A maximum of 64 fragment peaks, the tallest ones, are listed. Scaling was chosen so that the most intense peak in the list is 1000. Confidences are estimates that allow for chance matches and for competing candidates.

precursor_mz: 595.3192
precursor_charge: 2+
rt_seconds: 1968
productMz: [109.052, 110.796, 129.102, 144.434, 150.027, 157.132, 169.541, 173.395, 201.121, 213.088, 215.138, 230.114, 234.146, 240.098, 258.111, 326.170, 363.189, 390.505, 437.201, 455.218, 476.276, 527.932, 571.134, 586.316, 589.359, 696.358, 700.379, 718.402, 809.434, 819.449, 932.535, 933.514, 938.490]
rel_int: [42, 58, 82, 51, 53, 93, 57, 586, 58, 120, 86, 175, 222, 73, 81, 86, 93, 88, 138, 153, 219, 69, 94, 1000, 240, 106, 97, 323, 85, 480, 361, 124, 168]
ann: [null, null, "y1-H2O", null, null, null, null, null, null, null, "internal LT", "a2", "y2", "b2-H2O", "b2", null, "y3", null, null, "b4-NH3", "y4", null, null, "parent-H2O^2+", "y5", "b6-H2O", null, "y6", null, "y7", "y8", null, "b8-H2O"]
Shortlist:
  QELTELLESK (confident)
Elemental formula: C51H88N12O20 | Calculated mass: 1188.6238 Da | Error: +0.1 ppm | Share of listed intensity explained: 67% | Cleavages seen: 7 of 9 | Protein: Signal recognition particle receptor FtsY (ftsY, A0A0D8FW63) | Protein's organism: Ferrimicrobium acidiphilum

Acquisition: Sample source (organism): Ferrimicrobium acidiphilum DSM 19497. Sample conditions: run type: fraction series; strain: DSM 19497; material: cells; fraction: basic reverse phase fraction 06. Peptides were produced with trypsin as the protease. Instrument = Orbitrap Fusion; fragmentation = HCD.